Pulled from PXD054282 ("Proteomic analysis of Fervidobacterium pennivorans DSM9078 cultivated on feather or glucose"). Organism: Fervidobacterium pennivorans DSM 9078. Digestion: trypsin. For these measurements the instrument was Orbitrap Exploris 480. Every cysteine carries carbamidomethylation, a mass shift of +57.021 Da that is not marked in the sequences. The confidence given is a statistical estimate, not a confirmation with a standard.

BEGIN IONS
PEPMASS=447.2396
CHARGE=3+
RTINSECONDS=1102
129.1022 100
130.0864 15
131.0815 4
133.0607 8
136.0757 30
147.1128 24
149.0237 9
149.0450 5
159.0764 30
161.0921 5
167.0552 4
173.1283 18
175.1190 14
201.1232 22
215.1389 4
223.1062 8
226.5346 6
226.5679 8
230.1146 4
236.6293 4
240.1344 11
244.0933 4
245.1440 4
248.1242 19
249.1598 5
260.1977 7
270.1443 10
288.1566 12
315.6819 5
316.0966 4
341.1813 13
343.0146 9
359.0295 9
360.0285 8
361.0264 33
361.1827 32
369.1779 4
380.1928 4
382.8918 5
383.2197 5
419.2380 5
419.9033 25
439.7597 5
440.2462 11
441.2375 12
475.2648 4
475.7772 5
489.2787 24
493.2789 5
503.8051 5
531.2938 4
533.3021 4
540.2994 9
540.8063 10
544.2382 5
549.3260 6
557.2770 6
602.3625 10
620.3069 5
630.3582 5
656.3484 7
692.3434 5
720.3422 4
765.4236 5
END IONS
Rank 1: EGM[+15.9949]KLYLKGER (99%)
Modified residues: oxidation on M3
Calculated monoisotopic mass: 1338.6966 Da
Intensity explained: 27%
Bonds covered: 7 of 10
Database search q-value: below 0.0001
Taxon: Fervidobacterium pennivorans
Observed mass: 1338.697 Da
What each peak is: 175.1190 (y1+); 361.1827 (y3+); 489.2787 (y4+); 245.1440 (y4++); 602.3625 (y5+); 765.4236 (y6+); 383.2197 (y6++); 439.7597 (y7++); 503.8051 (y8++); 236.6293 (y4-NH3++); 316.0966 (b3-H2O+); 557.2770 (b5-H2O+); 720.3422 (b6-H2O+); 159.0764 (a2+); 441.2375 (precursor-H2O+++); 136.0757 (immonium Y)